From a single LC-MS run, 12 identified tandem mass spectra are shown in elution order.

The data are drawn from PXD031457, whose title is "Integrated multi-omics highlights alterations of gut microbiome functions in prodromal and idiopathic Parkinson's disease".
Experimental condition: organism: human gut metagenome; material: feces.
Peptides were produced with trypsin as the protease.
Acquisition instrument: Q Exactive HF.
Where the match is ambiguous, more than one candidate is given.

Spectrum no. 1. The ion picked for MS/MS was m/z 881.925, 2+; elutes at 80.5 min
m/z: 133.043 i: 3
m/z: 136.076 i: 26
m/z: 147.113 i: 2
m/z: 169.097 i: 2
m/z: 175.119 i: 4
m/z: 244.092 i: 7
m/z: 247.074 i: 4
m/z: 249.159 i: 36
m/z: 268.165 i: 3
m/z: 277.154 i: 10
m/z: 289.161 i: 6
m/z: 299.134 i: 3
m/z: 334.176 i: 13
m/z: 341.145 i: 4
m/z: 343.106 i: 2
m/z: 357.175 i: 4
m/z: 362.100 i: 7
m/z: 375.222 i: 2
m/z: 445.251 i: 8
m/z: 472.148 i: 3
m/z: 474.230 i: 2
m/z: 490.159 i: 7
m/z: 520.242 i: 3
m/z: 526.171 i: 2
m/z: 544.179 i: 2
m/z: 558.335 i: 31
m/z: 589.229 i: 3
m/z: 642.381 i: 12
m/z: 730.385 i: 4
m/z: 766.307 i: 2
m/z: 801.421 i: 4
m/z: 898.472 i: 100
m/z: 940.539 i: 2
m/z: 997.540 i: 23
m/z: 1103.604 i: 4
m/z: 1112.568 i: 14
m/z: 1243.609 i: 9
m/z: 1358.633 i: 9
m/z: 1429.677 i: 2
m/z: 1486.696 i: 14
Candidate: YIGADMDVPAGDIGVGGR
Chance of being right: 99%
Other contenders: none
Backbone bonds with an ion: 13 of 17; Measured neutral mass: 1761.835 Da
Fragment matches:
y10: 898.472
a2: 249.159
y6: 558.335
imm(Y): 136.076
y11: 997.540
y12: 1112.568
y16: 1486.696
b3: 334.176
b2: 277.154
y13: 1243.609
y14: 1358.633
y5: 445.251
int DMD: 362.100
int GAD: 244.092
y3: 289.161
int PAGD: 341.145
y9: 801.421
y8: 730.385
int IGAD: 357.175
y1: 175.119
int DM: 247.074
b5: 520.242
int VPA: 268.165
b7: 766.307
y15: 1429.677
int PA: 169.097

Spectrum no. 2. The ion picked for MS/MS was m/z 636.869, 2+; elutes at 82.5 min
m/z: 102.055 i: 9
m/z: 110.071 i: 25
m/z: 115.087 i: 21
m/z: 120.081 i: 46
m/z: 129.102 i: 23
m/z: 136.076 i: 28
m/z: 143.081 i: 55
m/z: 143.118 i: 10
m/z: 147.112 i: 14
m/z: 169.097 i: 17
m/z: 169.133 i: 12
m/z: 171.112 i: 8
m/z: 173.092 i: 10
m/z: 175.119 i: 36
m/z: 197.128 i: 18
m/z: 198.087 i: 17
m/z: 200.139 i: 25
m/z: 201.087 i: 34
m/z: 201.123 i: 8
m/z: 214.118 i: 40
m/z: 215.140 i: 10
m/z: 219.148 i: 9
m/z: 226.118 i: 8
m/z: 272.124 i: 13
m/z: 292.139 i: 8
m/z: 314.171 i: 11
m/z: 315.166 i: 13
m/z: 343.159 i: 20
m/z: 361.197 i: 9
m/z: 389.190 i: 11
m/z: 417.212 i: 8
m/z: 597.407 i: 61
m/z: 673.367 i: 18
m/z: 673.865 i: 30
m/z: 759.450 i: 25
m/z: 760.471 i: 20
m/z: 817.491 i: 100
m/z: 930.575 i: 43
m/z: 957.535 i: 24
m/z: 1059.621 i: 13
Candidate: AAAELGYPVIIR
Chance of being right: 99%
Other contenders: none
Backbone bonds with an ion: 7 of 11; Measured neutral mass: 1271.723 Da
Fragment matches:
y7: 817.491
y5: 597.407
b2: 143.081
y8: 930.575
b3: 214.118
y1: 175.119
int AE: 201.087
imm(Y): 136.076
a2: 115.087
y6: 760.471
b4: 343.159
int PV: 197.128
int AAE: 272.124
y9: 1059.621
a4: 315.166
int PV-CO: 169.133
int AEL: 314.171
int AE-CO: 173.092
int LG-CO: 143.118
imm(E): 102.055
int GYPV: 417.212
int LG: 171.112

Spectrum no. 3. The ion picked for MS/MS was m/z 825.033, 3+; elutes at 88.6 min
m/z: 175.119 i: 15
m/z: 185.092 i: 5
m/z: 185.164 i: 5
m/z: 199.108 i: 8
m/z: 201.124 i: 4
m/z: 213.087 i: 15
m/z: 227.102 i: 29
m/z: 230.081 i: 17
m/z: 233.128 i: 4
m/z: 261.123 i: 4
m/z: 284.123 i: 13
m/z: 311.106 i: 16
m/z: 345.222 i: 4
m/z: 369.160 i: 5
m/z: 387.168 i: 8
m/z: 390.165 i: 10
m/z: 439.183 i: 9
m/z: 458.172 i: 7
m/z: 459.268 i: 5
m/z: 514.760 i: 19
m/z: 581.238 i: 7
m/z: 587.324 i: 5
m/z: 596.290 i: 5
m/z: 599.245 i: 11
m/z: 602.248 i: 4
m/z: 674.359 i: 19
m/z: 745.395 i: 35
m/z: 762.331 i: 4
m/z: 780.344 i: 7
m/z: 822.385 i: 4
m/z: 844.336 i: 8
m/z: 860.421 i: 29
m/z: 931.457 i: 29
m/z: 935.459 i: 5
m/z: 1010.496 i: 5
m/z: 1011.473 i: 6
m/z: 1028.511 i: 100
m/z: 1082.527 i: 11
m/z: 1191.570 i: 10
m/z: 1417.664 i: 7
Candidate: YM[+15.9949]FPMGTPDPEYPADASQNGIR
Chance of being right: 99%
Other contenders: none
Backbone bonds with an ion: 14 of 21; Measured neutral mass: 2472.077 Da
Fragment matches:
y10: 1028.511
y7: 745.395
y8: 860.421
y9: 931.457
int PE: 227.102
y10 2+: 514.760
y6: 674.359
b2: 311.106
int PD: 213.087
y1: 175.119
int PAD: 284.123
int PMGTPD: 599.245
y11: 1191.570
int PEY: 390.165
int PDPE: 439.183
int PMGT: 387.168
int TP: 199.108
b7: 844.336
b3: 458.172
y13: 1417.664
int PD-CO: 185.092
y4: 459.268
y11 2+: 596.290
y10-H2O: 1010.496
y5: 587.324
int YP-CO: 233.128
int PDPEY: 602.248
int YP: 261.123
y3: 345.222

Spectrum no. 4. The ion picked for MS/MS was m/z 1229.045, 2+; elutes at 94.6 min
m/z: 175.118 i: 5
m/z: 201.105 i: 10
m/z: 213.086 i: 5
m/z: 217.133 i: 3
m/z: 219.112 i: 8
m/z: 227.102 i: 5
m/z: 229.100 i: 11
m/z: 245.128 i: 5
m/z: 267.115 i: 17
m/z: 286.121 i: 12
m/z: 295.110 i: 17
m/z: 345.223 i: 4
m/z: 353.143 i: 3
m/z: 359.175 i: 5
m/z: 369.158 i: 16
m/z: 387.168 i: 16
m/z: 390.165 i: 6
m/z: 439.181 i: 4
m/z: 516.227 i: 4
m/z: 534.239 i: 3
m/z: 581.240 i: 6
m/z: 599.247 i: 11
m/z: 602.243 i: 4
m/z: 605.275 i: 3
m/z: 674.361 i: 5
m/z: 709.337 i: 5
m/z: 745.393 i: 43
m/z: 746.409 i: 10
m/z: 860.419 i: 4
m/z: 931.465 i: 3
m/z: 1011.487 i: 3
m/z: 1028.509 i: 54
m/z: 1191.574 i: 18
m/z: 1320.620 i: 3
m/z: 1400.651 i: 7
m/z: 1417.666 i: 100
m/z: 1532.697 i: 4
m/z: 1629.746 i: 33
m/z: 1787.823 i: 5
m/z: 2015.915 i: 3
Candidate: YMFPMGTPDPEYPADASQNGIR
Chance of being right: 99%
Other contenders: none
Backbone bonds with an ion: 15 of 21; Measured neutral mass: 2456.075 Da
Fragment matches:
y13: 1417.666
y10: 1028.509
y7: 745.393
y15: 1629.746
y11: 1191.574
a2: 267.115
b2: 295.110
int PMGT: 387.168
int PMG: 286.121
int PM: 229.100
int PMGTPD: 599.247
int PM-CO: 201.105
y13-NH3: 1400.651
int PEY: 390.165
int PE: 227.102
y6: 674.361
y1: 175.118
int FP: 245.128
y13 2+: 709.337
int PD: 213.086
y17: 1787.823
y8: 860.419
int PDPEY: 602.243
y14: 1532.697
int PDPE: 439.181
y3: 345.223
y19: 2015.915
y10-NH3: 1011.487
y9: 931.465
y12: 1320.620
int FP-CO: 217.133

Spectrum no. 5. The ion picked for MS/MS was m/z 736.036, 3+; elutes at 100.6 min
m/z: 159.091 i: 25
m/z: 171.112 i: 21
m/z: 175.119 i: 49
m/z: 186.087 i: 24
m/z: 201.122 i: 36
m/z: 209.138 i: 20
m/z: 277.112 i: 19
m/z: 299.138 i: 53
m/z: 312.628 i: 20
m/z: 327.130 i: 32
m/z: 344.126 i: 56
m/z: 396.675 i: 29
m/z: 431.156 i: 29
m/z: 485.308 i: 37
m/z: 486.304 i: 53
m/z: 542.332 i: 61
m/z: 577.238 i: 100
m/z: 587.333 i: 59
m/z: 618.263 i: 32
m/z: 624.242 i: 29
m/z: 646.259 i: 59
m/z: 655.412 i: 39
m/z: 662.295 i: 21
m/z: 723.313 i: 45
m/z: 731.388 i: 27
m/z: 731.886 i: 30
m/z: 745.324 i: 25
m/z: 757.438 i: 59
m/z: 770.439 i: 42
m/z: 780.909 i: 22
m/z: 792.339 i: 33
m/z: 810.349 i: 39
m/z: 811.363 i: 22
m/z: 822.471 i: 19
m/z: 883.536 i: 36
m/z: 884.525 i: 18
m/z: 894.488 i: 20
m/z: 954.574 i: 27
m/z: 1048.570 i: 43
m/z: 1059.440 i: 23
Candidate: HYDHAVSPMDVALDIGPGLAK
Chance of being right: 99%
Other contenders: none
Backbone bonds with an ion: 11 of 20; Measured neutral mass: 2205.086 Da
Fragment matches:
b10 2+: 577.238
y6: 542.332
int PMD: 344.126
b6: 723.313
y8: 770.439
b7: 810.349
y7: 655.412
y5: 485.308
y9: 883.536
y2-NH3: 201.122
b7-H2O: 792.339
int SPMD: 431.156
b5: 624.242
b7-H2O 2+: 396.675
y10: 954.574
int AV: 171.112
b12 2+: 662.295
b5 2+: 312.628
b4 2+: 277.112

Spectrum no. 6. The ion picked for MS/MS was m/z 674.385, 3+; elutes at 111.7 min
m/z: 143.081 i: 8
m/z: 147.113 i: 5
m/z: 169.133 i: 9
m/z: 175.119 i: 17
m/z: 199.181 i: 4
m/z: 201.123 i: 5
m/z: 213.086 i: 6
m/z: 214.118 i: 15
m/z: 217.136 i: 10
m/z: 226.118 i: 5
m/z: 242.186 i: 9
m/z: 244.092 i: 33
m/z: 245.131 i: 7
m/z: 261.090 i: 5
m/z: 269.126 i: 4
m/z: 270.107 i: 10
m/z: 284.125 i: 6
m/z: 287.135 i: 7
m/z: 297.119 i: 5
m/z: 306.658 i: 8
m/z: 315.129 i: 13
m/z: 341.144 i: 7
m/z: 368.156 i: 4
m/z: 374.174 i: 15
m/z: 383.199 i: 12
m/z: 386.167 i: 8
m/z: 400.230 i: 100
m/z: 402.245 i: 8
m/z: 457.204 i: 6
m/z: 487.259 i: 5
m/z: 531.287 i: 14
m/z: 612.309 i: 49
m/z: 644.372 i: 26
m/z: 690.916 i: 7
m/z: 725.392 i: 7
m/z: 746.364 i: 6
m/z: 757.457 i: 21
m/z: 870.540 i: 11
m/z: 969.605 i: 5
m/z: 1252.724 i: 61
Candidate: AGDAAAALKPGEVLLLENLR
Chance of being right: 99%
Other contenders: none
Backbone bonds with an ion: 13 of 19; Measured neutral mass: 2020.133 Da
Fragment matches:
y11: 1252.724
b3: 244.092
y5: 644.372
y6: 757.457
y1: 175.119
int AAA: 214.118
y4: 531.287
b4: 315.129
y7: 870.540
int LK: 242.186
y3: 402.245
b5: 386.167
int AA: 143.081
a4: 287.135
y12 2+: 690.916
int PGE: 284.125
b6: 457.204
y8: 969.605
b4-H2O: 297.119
b5-H2O: 368.156
Probable co-eluting peptide: IMELMDTVDSYIPDPQR [z=3] - b2 245.131, b3 374.174, y3 400.230, b4 487.259, y5 612.309, y6 725.392

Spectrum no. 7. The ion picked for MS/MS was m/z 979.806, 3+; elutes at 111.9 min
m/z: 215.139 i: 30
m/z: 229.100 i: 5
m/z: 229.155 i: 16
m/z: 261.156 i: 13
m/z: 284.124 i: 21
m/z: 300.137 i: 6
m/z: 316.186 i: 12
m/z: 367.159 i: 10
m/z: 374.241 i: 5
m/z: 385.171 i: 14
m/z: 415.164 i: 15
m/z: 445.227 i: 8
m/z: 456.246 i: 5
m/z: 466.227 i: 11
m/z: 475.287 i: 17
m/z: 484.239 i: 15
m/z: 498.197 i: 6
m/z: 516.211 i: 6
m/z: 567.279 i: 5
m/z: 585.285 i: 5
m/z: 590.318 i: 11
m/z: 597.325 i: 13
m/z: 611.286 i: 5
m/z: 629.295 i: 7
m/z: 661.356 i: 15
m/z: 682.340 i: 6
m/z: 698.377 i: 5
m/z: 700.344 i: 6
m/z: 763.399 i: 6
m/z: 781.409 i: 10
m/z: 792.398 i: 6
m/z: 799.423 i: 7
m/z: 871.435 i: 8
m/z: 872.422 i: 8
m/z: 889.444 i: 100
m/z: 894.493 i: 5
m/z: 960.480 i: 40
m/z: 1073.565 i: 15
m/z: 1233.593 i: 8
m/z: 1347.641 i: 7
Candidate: TLTPADTVISAASC[+57.0215]TTNC[+57.0215]LAPMADTLNK
Chance of being right: 99%
Other contenders: none
Backbone bonds with an ion: 15 of 27; Measured neutral mass: 2936.396 Da
Fragment matches:
y8: 889.444
y9: 960.480
b2: 215.139
int PAD: 284.124
y4: 475.287
int PMAD: 415.164
int PADTV: 484.239
y10: 1073.565
y6: 661.356
int TPAD: 385.171
int PADTVI: 597.325
y2: 261.156
b3: 316.186
y5: 590.318
b8-H2O: 781.409
y11: 1233.593
y8-NH3: 872.422
y8 2+: 445.227
y8-H2O: 871.435
int PMADTL: 629.295
b8: 799.423
y12: 1347.641
y7: 792.398
int APM: 300.137
int PMADT: 516.211
b7-H2O: 682.340
b7: 700.344
int PM: 229.100
y3: 374.241
b9-H2O: 894.493

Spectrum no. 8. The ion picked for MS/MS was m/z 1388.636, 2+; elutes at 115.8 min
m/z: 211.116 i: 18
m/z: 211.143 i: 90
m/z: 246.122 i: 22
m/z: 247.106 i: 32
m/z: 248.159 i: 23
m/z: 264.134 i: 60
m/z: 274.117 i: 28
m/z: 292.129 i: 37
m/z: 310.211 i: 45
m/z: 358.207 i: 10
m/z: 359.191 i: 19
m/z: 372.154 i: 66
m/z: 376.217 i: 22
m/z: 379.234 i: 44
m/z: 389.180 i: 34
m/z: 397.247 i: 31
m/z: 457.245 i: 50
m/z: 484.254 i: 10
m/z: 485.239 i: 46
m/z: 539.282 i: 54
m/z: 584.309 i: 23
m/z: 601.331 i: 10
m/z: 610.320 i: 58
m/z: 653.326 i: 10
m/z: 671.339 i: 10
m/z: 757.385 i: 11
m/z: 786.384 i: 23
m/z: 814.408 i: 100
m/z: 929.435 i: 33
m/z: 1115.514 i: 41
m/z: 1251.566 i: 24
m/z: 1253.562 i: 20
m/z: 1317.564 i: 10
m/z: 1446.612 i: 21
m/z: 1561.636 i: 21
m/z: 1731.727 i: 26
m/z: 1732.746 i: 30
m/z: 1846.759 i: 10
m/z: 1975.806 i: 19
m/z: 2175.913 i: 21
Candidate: QYPIVSIEDGLDESDWDGFAYQTK
Chance of being right: 99%
Other contenders: none
Backbone bonds with an ion: 17 of 23; Measured neutral mass: 2775.257 Da
Fragment matches:
y7: 814.408
int PI: 211.143
b3-NH3: 372.154
a2: 264.134
y5: 610.320
y4: 539.282
b4-NH3: 485.239
int PIV: 310.211
y9: 1115.514
b2: 292.129
b3: 389.180
y8: 929.435
y15 M+1: 1732.746
b2-H2O: 274.117
y15: 1731.727
b5-NH3: 584.309
y2: 248.159
y3: 376.217
y13: 1561.636
y12: 1446.612
y19: 2175.913
y3-NH3: 359.191
y17: 1975.806
y6: 757.385
y11: 1317.564
y16: 1846.759
b4-H2O: 484.254
b5: 601.331
y3-H2O: 358.207
b6-NH3: 671.339

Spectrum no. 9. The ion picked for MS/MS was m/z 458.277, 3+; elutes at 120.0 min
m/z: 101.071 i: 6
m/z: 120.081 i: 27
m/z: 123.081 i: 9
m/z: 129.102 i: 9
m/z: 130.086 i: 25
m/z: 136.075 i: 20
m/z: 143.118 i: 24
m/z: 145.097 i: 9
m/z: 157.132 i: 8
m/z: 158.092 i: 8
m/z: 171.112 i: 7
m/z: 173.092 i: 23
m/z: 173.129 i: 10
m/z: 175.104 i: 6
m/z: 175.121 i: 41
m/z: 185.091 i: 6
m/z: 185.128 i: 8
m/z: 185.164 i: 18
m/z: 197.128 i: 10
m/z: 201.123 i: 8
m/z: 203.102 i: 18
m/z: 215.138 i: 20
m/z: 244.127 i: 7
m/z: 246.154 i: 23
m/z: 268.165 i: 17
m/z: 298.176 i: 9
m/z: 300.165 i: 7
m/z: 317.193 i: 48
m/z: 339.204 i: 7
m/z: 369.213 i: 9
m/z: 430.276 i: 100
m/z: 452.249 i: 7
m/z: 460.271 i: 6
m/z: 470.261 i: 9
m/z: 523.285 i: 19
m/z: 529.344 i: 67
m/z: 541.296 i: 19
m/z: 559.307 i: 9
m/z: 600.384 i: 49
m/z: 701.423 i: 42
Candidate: TTLTAAITAVLAAR
Chance of being right: 99%
Other contenders: none
Backbone bonds with an ion: 9 of 13; Measured neutral mass: 1371.809 Da
Fragment matches:
y4: 430.276
y5: 529.344
y6: 600.384
y3: 317.193
y7: 701.423
y1: 175.121
int AV-CO: 143.118
int TA: 173.092
y2: 246.154
int TL: 215.138
b6-H2O: 541.296
b2: 203.102
int TL-H2O: 197.128
b5-H2O: 470.261
int TA-CO: 145.097
b3-H2O: 298.176
b6: 559.307
y1-NH3: 158.092
int AI-CO: 157.132
int AI: 185.128
int TAA: 244.127
y3-NH3: 300.165
int AV: 171.112
b2-H2O: 185.091

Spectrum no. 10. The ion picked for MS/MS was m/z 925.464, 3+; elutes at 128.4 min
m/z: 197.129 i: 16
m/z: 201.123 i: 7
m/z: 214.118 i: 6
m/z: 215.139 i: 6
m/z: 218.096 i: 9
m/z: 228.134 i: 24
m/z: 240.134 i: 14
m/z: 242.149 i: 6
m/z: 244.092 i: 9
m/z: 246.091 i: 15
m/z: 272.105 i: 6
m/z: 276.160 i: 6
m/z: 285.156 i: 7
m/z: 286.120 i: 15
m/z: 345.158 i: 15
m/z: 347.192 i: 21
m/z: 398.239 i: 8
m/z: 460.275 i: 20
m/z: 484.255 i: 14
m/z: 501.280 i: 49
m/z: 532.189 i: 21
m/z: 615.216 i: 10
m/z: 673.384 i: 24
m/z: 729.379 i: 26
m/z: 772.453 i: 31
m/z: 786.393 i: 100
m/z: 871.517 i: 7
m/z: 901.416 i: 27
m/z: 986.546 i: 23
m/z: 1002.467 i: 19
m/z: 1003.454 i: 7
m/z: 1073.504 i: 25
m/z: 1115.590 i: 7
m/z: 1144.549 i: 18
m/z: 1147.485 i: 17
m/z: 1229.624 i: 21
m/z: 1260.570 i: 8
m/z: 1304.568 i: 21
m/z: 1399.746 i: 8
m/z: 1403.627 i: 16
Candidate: ASMPGMMDTILNLGLNEDVVNVLAEK
Chance of being right: 90%
Other contenders: none
Backbone bonds with an ion: 9 of 25; Measured neutral mass: 2773.370 Da
Fragment matches:
y7: 772.453
y6: 673.384
y9: 986.546
y11: 1229.624
y3: 347.192
int PGMMD: 532.189
y4: 460.275
int MPG: 286.120
int LNLG: 398.239
y13: 1399.746
y8: 871.517
y10: 1115.590
int NLG: 285.156
b3-H2O: 272.105

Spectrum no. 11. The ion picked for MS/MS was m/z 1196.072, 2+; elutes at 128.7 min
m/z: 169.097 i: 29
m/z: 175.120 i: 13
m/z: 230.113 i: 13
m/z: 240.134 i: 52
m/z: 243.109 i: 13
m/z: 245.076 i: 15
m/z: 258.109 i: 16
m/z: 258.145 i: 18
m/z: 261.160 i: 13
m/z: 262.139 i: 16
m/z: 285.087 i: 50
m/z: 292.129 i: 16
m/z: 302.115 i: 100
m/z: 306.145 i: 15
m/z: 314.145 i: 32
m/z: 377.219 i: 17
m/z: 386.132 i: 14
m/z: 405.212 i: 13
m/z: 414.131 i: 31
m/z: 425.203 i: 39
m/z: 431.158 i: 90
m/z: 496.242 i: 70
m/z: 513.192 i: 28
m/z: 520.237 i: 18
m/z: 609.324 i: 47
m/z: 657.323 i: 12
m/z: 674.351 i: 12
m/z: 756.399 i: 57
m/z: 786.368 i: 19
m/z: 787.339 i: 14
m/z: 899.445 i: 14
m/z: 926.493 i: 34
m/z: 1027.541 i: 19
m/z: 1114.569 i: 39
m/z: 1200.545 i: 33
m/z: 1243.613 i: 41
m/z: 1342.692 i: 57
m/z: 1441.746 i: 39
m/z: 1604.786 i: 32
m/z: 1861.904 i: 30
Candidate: WDEVGAEYVVESTGLFLAYDK
Chance of being right: 99%
Other contenders: none
Backbone bonds with an ion: 15 of 20; Measured neutral mass: 2390.129 Da
Fragment matches:
b2: 302.115
b3: 431.158
y4: 496.242
y12: 1342.692
y6: 756.399
y5: 609.324
y11: 1243.613
y10: 1114.569
y13: 1441.746
y3: 425.203
y8: 926.493
y17: 1861.904
y9: 1027.541
y2: 262.139
int GAE: 258.109
int DE: 245.076
b7: 787.339
int LF: 261.160

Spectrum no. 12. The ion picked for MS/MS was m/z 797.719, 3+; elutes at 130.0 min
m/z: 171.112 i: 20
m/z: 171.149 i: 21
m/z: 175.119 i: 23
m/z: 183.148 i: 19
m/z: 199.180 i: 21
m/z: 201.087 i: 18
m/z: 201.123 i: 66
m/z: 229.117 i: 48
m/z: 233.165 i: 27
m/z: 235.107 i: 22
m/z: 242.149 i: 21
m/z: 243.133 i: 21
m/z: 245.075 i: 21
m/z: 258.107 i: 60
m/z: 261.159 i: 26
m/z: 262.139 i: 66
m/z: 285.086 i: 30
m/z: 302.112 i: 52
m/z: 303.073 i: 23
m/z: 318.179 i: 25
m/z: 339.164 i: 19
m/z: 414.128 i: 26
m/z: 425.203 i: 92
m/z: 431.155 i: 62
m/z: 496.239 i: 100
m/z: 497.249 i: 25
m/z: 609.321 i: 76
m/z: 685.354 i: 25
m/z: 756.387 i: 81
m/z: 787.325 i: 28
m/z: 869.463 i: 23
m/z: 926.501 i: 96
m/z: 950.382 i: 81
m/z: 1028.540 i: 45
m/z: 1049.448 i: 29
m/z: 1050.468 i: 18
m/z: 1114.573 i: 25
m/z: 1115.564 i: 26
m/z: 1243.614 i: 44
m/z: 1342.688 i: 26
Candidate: WDEVGAEYVVESTGLFLAYDK
Chance of being right: 99%
Other contenders: none
Backbone bonds with an ion: 14 of 20; Measured neutral mass: 2390.135 Da
Fragment matches:
y4: 496.239
y8: 926.501
y3: 425.203
y6: 756.387
b8: 950.382
y5: 609.321
y2: 262.139
int EV-CO: 201.123
b3: 431.155
int GAE: 258.107
b2: 302.112
int EV: 229.117
y11: 1243.614
b9: 1049.448
b7: 787.325
int LF-CO: 233.165
int LF: 261.159
y12: 1342.688
int GLF: 318.179
y10: 1114.573
y7: 869.463
int AY: 235.107
int DE: 245.075
int GL: 171.112
int AE: 201.087